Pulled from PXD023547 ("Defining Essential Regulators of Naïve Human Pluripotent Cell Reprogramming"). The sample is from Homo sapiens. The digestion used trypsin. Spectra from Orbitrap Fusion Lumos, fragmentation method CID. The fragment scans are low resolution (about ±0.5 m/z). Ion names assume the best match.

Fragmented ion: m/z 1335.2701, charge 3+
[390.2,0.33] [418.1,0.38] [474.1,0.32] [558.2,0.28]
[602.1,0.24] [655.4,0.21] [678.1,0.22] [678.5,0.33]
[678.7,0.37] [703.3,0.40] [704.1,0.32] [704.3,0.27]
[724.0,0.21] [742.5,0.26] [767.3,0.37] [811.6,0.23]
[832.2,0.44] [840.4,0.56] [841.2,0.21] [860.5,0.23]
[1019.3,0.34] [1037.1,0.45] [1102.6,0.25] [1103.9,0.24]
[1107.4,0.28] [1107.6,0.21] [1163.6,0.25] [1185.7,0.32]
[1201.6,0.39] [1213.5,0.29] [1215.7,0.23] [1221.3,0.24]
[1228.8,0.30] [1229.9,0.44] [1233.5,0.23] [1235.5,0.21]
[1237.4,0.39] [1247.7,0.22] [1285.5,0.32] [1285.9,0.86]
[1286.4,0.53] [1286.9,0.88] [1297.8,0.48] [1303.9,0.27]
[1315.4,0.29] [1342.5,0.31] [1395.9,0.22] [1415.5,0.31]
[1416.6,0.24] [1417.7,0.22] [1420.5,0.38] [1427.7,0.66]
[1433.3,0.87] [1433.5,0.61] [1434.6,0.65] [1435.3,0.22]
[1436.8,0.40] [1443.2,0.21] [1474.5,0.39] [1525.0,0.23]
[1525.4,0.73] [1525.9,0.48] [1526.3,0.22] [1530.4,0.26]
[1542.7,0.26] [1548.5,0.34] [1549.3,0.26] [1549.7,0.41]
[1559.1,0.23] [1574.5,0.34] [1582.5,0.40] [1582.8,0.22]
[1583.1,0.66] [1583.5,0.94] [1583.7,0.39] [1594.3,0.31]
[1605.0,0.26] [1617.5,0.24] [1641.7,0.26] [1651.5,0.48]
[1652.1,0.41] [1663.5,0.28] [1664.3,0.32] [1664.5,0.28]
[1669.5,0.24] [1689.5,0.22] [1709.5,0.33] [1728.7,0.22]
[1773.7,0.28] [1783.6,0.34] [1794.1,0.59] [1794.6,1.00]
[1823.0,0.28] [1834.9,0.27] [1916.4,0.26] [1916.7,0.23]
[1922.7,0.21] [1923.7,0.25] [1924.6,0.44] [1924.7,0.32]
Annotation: 602.1 y6; 703.3 y7 +T; 1433.3 y14; 1548.5 y15 +D; 1663.5 y16 +D; 1525.4 y28++; 1583.1 y29++ +D; 1794.1 y33++; 418.1 b1 +[TMTpro]-L; 840.4 b5; 678.5 b9++; 1783.6 b13; 1228.8 b19++; 1285.9 b20++ +D; 1651.5 b27++; 1773.7 b30++ +TSG; 390.2 a1; 1549.3 y15 iso1; 1664.3 y16 iso1
Top hit: [TMTpro]-LPLPDDREDGELEEGELEDDGAEETQDTSGGPER, probability 90%
Mods: a TMTpro tag on the N-terminus; Calculated mass: 4002.7899 Da; Error: -0.3 ppm; Share of listed intensity explained: 24%; Protein: Zinc finger CCCH domain-containing protein 4 (ZC3H4, Q9UPT8); Protein positions: 48-81; Measured neutral mass: 4002.788 Da; Order not shown by the fragments: P2-D5, R7-D9, G10-E13, E14-E18, G21-D27, S29-G30, G31-R34